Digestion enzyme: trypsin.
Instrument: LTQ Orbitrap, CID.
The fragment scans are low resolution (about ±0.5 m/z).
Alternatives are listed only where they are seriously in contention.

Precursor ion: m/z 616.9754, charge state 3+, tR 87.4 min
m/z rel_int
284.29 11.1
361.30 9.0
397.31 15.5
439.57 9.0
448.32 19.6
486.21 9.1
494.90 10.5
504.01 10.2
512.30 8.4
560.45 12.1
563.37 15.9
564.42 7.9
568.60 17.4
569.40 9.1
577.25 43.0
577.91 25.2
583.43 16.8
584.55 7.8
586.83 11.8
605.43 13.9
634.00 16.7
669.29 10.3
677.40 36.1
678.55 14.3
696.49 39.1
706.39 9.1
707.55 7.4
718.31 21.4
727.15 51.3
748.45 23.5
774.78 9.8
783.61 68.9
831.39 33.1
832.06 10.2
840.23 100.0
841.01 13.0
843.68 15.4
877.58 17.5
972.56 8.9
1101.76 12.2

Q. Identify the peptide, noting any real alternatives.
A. GILLDALFEEANDSWR (0.99)

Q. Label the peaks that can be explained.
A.
840.23 → y14 2+
783.61 → y13 2+
727.15 → y12 2+
577.25 → y9 2+
696.49 → b7
677.40 → y5
748.45 → y6
448.32 → y3
877.58 → y7
583.43 → b6
634.00 → y10 2+
563.37 → y4
397.31 → b4
843.68 → b8
1101.76 → b10
586.83 → b11 2+
284.29 → b3
494.90 → y8-H2O 2+
669.29 → y11 2+
504.01 → y8 2+
361.30 → y2
439.57 → y7 2+
972.56 → b9
512.30 → b5
564.42 → y4 13C
584.55 → b6 13C

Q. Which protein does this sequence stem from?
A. Fatty acid synthase (Fasn, P19096), residues 1786 to 1801.

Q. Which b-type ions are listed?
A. b3, b4, b5, b6, b7, b8, b9, b10 and b11.

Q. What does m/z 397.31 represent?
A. m/z 397.31 represents b4, namely the first 4 residues (GILL), charge 1+.